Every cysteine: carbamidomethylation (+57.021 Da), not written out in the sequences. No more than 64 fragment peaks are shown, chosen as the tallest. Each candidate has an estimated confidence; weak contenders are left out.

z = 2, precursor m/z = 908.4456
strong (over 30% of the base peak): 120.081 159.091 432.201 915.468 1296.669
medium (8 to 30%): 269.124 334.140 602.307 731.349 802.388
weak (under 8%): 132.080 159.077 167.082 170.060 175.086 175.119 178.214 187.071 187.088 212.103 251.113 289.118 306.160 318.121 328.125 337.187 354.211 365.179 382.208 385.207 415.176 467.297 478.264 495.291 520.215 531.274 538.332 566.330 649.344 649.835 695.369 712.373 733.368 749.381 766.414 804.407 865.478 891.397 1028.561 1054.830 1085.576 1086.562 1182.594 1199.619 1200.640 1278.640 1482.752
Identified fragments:
  175.119 y(1) +R
  432.201 y(3) +PC
  531.274 y(4) +V
  602.307 y(5) +A
  731.349 y(6) +E
  802.388 y(7) +A
  915.468 y(8) +L
  1028.561 y(9) +I
  1085.576 y(10) +G
  1199.619 y(11) +N
  1296.669 y(12) +P
  1482.752 y(13) +W
  187.071 b(2) +DA
  334.140 b(3) +F
  520.215 b(4) +W
  318.121 y(2)-NH3
  415.176 y(3)-NH3
  1182.594 y(11)-NH3
  733.368 y(13)-NH3^2
  159.077 a(2)
  212.103 int. PN
  269.124 int. PNG
  382.208 int. PNGI
  385.207 int. LAEA
  495.291 int. PNGIL
  566.330 int. PNGILA
  120.081 immonium F
  159.091 immonium W
Assignment: DAFWPNGILAEAVPCR (99%)
Modifications: only the fixed ones; Intensity explained: 85%; Bonds covered: 13 of 15; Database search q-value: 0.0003; Residues whose order the peaks leave open: D1-A2, P14-C15

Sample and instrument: Digestion: trypsin. Acquisition instrument: Orbitrap Fusion Lumos.